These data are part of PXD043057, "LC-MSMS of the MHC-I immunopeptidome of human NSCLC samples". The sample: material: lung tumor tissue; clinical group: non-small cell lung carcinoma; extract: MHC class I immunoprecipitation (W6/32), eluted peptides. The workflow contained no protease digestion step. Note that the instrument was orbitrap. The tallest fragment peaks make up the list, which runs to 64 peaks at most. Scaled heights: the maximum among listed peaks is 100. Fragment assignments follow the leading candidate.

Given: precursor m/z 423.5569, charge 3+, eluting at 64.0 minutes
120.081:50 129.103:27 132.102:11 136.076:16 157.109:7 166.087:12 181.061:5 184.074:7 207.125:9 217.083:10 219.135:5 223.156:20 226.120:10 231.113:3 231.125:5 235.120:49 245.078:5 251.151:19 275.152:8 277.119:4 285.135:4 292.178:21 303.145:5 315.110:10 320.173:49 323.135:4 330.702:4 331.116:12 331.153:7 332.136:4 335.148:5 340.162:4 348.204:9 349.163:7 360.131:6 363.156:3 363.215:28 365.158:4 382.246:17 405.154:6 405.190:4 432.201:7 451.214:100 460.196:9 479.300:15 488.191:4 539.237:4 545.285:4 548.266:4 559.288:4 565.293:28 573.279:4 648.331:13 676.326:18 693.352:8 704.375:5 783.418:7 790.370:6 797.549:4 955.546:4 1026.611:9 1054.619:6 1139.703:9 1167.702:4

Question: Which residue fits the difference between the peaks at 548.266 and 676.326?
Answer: The spacing of 128.060 matches glutamine (Q), whose residue mass is 128.059.

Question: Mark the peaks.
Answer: 132.102 (y1), 136.076 (imm. Y), 292.178 (a2), 303.145 (b2-NH3), 320.173 (b2), 340.162 (internal PQN), 348.204 (internal PHI), 349.163 (internal NPH), 382.246 (y3), 451.214 (b3), 479.300 (y4), 548.266 (b4), 648.331 (a5), 676.326 (b5), 704.375 (y6-NH3), 790.370 (b6)

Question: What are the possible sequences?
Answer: RYMPQNPHII
Match probability: 99%

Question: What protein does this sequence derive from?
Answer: Histone-binding protein RBBP7 (RBBP7, Q16576), residues 130 to 139.

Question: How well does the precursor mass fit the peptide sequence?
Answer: The deviation from the calculated m/z of 423.5571 is -0.5 ppm.